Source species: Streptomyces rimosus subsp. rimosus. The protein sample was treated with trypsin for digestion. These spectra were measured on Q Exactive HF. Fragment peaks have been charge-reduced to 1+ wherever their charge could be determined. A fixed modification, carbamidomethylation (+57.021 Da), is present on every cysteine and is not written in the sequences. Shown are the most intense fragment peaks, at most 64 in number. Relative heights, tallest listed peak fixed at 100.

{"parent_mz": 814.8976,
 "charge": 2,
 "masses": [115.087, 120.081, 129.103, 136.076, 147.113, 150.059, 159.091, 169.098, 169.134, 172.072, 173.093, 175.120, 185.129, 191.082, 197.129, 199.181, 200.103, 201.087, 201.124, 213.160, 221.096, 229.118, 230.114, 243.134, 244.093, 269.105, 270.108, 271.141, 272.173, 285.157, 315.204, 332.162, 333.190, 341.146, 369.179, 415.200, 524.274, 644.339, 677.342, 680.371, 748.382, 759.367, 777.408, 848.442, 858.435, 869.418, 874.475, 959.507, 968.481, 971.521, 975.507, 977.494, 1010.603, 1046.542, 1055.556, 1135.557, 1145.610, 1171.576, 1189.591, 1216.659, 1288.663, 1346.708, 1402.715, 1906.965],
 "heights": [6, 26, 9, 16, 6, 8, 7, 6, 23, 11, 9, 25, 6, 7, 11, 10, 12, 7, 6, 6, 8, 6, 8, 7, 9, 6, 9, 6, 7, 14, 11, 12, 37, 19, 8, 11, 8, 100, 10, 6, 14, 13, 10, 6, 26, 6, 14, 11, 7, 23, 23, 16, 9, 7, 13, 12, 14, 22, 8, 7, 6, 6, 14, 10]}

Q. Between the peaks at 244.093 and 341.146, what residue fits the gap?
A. Peak-to-peak difference 97.053; matches proline (P), residue mass 97.053.

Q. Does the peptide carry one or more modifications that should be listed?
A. Yes. The peptide carries the following: dioxidation on W6.

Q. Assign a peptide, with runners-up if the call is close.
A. GDAPVW[Dioxidation]IVDPVDGTR - highly likely

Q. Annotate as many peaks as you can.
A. immonium W (159.091); y1 (175.120); b3 (244.093); y3 (333.190); b4 (341.146); internal PVDG (369.179); internal PVW[Dioxidation] (415.200); y6 (644.339); y7 (759.367); y8 (858.435); y9 (971.521); y10-18 (1171.576); y10 (1189.591); y11 (1288.663)

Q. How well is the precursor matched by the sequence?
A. Calc. m/z 814.8994, error -2.2 ppm.

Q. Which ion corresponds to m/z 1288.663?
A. m/z 1288.663 is y11: the last 11 residues (VWIVDPVDGTR), charge 1+.

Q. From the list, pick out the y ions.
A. y1, y3, y6, y7, y8, y9, y10 and y11.

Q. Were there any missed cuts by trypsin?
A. There are none.